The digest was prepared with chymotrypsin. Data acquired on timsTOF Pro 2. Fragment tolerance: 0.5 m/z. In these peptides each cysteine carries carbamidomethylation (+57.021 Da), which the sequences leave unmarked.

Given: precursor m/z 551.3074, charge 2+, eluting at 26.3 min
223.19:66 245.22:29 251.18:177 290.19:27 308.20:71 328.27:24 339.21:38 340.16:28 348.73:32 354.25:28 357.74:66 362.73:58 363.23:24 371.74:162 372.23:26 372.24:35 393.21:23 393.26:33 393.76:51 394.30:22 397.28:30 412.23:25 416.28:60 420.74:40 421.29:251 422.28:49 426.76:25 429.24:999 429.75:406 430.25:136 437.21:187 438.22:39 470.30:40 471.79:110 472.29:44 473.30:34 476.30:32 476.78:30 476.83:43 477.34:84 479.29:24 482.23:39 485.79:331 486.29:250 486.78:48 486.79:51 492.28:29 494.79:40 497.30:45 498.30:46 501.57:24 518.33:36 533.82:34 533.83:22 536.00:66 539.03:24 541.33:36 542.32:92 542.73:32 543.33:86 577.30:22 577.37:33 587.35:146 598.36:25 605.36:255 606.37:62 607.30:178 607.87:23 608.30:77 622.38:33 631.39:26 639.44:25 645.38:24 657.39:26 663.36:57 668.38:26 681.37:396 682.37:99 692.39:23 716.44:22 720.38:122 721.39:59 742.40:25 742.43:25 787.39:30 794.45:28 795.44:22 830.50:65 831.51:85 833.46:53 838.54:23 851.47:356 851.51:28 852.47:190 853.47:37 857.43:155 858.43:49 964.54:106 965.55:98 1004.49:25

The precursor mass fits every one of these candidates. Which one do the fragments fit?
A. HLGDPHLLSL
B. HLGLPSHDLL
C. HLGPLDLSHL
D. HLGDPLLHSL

Option B. Number of matched b and y ions: 9 for A, 17 for B, 10 for C and 8 for D.

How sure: 0.99
Peaks accounted for:
245.22 → y2
497.30 → y4
681.37 → y6
794.45 → y7
851.47 → y8
964.54 → y9
251.18 → b2
308.20 → b3
421.29 → b4
518.33 → b5
605.36 → b6
742.40 → b7
371.74 → b7++
857.43 → b8
429.24 → b8++
485.79 → b9++
479.29 → y4-H2O
663.36 → y6-H2O
833.46 → y8-H2O
290.19 → b3-H2O
587.35 → b6-H2O
223.19 → a2
393.26 → a4
542.32 → prec-H2O++
422.28 → b4 13C
606.37 → b6 13C
682.37 → y6 13C
858.43 → b8 13C